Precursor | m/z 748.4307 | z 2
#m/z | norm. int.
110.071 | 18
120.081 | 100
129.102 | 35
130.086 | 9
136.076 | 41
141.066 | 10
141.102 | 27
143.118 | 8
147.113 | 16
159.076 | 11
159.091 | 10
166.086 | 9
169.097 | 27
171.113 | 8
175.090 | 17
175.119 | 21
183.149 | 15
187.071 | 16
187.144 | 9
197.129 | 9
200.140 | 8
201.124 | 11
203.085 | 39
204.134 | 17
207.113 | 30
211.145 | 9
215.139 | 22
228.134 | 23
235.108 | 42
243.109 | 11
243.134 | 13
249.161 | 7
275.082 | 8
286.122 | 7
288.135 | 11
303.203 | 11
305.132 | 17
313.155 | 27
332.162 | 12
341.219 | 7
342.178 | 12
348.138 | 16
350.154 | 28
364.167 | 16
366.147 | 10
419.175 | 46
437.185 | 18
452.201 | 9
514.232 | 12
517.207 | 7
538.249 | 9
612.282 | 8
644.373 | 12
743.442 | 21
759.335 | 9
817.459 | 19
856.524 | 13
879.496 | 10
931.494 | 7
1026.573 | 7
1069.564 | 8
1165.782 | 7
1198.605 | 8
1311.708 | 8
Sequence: INLYLLTGFLGSGK
Confidence in the match: 90%
Next best: none close
Modified residues: none
Elemental formula: C71H114N16O19
Theoretical neutral mass: 1494.8446 Da
Matched intensity: 25%
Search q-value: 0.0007
Measured neutral mass: 1494.847 Da
Residues whose order the peaks leave open: I1-N2, Y4-L5, L6-S12
Identified fragments: 120.081 [F immonium]; 136.076 [Y immonium]; 129.102 [y1-H2O]; 228.134 [b2]; 204.134 [y2]; 147.113 [y1]; 879.496 [y9]; 130.086 [y1-NH3]; 200.140 [a2]; 341.219 [b3]

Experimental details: Digest: trypsin. Tandem mass spectra were obtained on Orbitrap Exploris 480 by means of HCD fragmentation.